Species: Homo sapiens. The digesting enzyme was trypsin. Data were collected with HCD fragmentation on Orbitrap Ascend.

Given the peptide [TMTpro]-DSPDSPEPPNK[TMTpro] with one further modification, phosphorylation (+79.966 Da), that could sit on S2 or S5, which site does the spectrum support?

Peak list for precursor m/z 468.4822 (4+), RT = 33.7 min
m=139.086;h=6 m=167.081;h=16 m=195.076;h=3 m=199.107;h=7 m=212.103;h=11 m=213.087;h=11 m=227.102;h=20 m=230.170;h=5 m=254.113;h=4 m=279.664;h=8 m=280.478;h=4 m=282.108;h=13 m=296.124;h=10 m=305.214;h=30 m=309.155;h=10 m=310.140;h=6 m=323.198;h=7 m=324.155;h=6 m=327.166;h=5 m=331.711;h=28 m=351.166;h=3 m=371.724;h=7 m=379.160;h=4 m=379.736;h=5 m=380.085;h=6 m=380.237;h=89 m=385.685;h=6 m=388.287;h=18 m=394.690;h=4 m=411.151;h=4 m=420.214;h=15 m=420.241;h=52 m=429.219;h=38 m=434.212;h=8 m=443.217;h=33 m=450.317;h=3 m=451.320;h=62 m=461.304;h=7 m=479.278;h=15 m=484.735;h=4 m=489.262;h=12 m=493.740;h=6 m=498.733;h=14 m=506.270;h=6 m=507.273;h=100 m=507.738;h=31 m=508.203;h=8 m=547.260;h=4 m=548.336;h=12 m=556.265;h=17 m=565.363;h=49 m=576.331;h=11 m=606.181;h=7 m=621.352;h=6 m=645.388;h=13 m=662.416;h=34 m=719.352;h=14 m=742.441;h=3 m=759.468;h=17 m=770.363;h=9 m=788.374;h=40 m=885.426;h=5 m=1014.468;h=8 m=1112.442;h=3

Site: S5. Peptide: [TMTpro]-DSPDS[Phospho]PEPPNK[TMTpro]. There is a fit between b2 at 507.273 and b4 at 719.352 and S5, and none between b2 at 507.273 and b4 at 719.352 and S2.

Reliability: 0.99
Annotated peaks: 199.107 = internal PE-CO, 212.103 = internal PN, 213.087 = internal PD, 227.102 = internal PE, 305.214 = cleaved tag, 309.155 = internal PPN, 323.198 = y3-NH3(2+), 324.155 = internal PEP, 331.711 = y3(2+), 371.724 = y4-NH3(2+), 380.085 = internal PDS[Phospho], 380.237 = y4(2+), 420.241 = b1, 451.320 = y1, 479.278 = a2, 489.262 = b2-H2O, 507.273 = b2, 548.336 = y2-NH3, 565.363 = y2, 576.331 = a3, 606.181 = internal PDS[Phospho]PE, 645.388 = y3-NH3, 662.416 = y3, 719.352 = b4, 742.441 = y4-NH3, 759.468 = y4, 788.374 = b5-H3PO4, 885.426 = b6-H3PO4, 1014.468 = b7-H3PO4, 1112.442 = b7